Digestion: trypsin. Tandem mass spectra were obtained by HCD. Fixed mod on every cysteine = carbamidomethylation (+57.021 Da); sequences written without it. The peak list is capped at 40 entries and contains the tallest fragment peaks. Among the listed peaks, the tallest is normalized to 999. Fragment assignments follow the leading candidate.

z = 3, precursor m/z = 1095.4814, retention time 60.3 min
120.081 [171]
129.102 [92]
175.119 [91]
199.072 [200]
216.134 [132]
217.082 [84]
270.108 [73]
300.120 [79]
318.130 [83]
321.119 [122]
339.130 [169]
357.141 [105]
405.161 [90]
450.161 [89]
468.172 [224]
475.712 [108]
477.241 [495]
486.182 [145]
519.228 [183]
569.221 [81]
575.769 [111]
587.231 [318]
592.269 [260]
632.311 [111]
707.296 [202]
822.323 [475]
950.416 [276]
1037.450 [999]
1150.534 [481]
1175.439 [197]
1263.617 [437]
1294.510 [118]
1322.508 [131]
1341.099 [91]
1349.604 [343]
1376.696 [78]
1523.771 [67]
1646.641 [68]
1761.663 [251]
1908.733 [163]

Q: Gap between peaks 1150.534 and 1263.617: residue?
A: For a gap of 113.083, the match is leucine or isoleucine (L/I), with residue mass 113.084.

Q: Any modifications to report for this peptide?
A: Yes, it is modified: cyclisation to pyroglutamate on the N-terminus.

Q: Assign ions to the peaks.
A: 120.081 is Imm-F | 175.119 is y1 | 199.072 is int SE-H2O | 216.134 is int SK | 217.082 is int SE | 270.108 is b3 | 300.120 is int SET-H2O | 318.130 is int SET | 339.130 is b4-H2O | 357.141 is b4 | 405.161 is int SSET | 468.172 is b5-H2O | 475.712 is y9(2+) | 477.241 is y5 | 486.182 is b5 | 519.228 is y10(2+) | 569.221 is b6-H2O | 575.769 is y11(2+) | 587.231 is b6 | 592.269 is y6 | 632.311 is y12(2+) | 707.296 is y7 | 822.323 is y8 | 950.416 is y9 | 1037.450 is y10 | 1150.534 is y11 | 1263.617 is y12 | 1341.099 is y25-NH3(2+) | 1349.604 is y25(2+) | 1376.696 is y13 | 1523.771 is y14 | 1646.641 is b16 | 1761.663 is b17 | 1908.733 is b18

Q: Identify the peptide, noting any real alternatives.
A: (-17.03)-QASSETPGCTDRGNSDDFILISKDDDGSSAR, probability 99%

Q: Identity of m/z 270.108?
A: Peak m/z 270.108 -> b3: the first 3 residues (QAS), charge 1+.

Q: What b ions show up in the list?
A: b3, b4, b5, b6, b16, b17 and b18.

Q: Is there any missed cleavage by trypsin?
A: 2 (after R12 and K23).